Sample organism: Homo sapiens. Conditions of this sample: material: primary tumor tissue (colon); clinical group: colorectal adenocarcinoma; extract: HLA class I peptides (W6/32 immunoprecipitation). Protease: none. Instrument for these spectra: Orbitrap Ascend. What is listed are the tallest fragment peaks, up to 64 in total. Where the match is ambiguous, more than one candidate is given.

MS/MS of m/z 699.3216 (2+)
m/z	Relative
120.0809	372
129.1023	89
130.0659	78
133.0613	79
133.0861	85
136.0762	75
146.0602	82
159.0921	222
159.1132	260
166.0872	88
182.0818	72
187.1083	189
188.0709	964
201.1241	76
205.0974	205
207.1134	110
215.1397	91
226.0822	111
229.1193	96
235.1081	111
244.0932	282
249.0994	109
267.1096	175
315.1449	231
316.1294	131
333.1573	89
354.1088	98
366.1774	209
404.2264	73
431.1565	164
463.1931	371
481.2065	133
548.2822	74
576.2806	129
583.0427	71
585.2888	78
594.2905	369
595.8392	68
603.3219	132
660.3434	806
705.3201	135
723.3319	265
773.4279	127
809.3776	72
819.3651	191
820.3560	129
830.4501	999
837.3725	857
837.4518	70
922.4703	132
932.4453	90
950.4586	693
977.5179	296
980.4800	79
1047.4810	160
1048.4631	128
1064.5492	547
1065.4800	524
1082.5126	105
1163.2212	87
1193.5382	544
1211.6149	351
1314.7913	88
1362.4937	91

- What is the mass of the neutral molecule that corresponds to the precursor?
  1396.629 Da, found by subtracting 1.00728 from the m/z and multiplying the difference by 2.

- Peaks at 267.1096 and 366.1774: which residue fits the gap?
  The interval measures 99.0678 and matches valine (V), residue mass 99.0684.

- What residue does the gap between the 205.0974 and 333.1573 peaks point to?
  A residue mass of 128.0586, that of glutamine (Q), matches the observed gap of 128.0599.

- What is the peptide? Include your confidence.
  EHVDIENIDQW
P(correct): 0.99

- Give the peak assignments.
  205.0974 -> y1+ | 333.1573 -> y2+ | 267.1096 -> b2+ | 366.1774 -> b3+ | 481.2065 -> b4+ | 594.2905 -> b5+ | 723.3319 -> b6+ | 837.3725 -> b7+ | 950.4586 -> b8+ | 1065.4800 -> b9+ | 1193.5382 -> b10+ | 315.1449 -> y2-H2O+ | 316.1294 -> y2-NH3+ | 431.1565 -> y3-NH3+ | 249.0994 -> b2-H2O+ | 463.1931 -> b4-H2O+ | 576.2806 -> b5-H2O+ | 705.3201 -> b6-H2O+ | 819.3651 -> b7-H2O+ | 820.3560 -> b7-NH3+ | 932.4453 -> b8-H2O+ | 1047.4810 -> b9-H2O+ | 1048.4631 -> b9-NH3+ | 809.3776 -> a7+ | 922.4703 -> a8+ | 201.1241 -> internal-DI-CO | 226.0822 -> internal-EN-H2O | 229.1193 -> internal-DI | 244.0932 -> internal-EN | 159.0921 -> imm. W

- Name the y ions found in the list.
  y1 and y2.

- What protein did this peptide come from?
  Tigger transposable element-derived protein 2 (TIGD2, Q4W5G0), residues 421 to 431.

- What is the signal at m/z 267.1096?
  mz=267.1096; ion=b2+; description=the first 2 residues (EH), charge 1+

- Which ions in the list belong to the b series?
  b2, b3, b4, b5, b6, b7, b8, b9 and b10.